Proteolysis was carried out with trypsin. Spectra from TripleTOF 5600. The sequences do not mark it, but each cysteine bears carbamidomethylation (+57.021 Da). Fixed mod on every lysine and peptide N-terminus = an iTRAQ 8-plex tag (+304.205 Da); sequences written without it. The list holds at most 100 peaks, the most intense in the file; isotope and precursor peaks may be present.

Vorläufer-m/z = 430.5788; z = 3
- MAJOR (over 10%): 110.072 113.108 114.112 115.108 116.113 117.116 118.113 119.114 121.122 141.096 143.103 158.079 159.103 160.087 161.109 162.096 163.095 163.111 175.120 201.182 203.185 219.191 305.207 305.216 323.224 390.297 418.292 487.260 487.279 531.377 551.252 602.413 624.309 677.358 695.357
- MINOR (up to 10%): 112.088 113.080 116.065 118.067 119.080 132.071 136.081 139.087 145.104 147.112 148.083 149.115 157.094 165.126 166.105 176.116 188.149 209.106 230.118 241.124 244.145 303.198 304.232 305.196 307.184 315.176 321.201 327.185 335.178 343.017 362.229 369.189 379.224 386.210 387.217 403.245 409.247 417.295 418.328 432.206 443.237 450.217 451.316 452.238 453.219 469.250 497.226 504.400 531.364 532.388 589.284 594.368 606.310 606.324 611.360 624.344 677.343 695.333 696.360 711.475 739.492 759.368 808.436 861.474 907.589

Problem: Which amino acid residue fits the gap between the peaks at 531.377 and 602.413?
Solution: The distance between the peaks is 71.036, which fits the residue mass of alanine (A), 71.037.

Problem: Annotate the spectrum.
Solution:
y1 +R 175.120
y3 +QM[Oxidation] 450.217
y4 +T 551.252
y6 +AH 759.368
b1 +I 418.292
b2 +I 531.377
b3 +A 602.413
b4 +H 739.492
y3-H2O 432.206
y4-CH4SO 487.260
y6-CH4SO 695.357
a1 390.297
precursor-CH4SO^3+ 409.247
immonium H 110.072
immonium R-NH3 112.088
reporter ion 113.108
reporter ion 114.112
reporter ion 115.108
reporter ion 116.113
reporter ion 117.116
reporter ion 118.113
reporter ion 119.114
reporter ion 121.122
y6-CH4SO iso1 696.360

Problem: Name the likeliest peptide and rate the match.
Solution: IIAHTQM[Oxidation]R
Assignment confidence: 0.98
Other contenders: none found

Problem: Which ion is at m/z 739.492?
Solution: At m/z 739.492: b4, corresponding to the first 4 residues (IIAH), charge 1+.

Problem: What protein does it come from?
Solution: Large ribosomal subunit protein uL3 (Rpl3, P27659), residues 162 to 169.

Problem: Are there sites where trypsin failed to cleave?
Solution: None present.

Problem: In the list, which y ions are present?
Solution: y1, y3, y4 and y6.